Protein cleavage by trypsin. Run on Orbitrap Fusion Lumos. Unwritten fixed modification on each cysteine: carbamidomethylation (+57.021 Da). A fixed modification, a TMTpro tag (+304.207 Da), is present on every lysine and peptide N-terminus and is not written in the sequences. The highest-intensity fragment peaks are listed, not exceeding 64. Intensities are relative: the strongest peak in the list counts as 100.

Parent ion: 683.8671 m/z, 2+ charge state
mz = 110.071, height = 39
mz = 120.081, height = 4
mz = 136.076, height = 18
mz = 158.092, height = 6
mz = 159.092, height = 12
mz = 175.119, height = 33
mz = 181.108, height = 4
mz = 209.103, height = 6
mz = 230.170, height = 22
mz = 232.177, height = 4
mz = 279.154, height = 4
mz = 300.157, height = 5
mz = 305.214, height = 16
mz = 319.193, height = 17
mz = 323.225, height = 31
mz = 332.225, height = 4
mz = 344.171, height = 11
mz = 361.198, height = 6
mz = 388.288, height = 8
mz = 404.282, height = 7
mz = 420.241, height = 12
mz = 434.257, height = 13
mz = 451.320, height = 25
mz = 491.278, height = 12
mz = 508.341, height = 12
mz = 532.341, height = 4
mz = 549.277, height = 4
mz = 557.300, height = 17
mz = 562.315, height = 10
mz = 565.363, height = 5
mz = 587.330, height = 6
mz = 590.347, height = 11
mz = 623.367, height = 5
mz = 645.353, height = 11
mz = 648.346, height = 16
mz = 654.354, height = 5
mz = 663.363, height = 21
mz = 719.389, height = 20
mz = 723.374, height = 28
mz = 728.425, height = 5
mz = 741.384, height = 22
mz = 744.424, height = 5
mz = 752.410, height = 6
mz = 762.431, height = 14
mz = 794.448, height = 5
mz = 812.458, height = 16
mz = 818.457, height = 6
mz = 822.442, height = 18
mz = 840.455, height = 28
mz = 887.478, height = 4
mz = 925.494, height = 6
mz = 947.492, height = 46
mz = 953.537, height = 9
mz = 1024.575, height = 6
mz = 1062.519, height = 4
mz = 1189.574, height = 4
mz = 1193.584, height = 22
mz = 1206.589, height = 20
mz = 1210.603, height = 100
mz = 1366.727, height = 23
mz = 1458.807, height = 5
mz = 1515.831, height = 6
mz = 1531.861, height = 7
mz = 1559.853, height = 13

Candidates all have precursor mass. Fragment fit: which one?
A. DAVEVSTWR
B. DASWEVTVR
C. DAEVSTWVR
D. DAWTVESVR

DAVEVSTWR, listed as A.

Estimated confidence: very high
Ions assigned: y8 at 947.492, y1 at 175.119, p at 1366.727, b4 at 719.389, y5 at 648.346, whole tag at 305.214, b2 at 491.278, imm. W at 159.092, b1 at 420.241, b3 at 590.347, y2-NH3 at 344.171, b5 at 818.457, y2 at 361.198, y1-NH3 at 158.092, internal AVE at 300.157, b6-H2O at 887.478, y4 at 549.277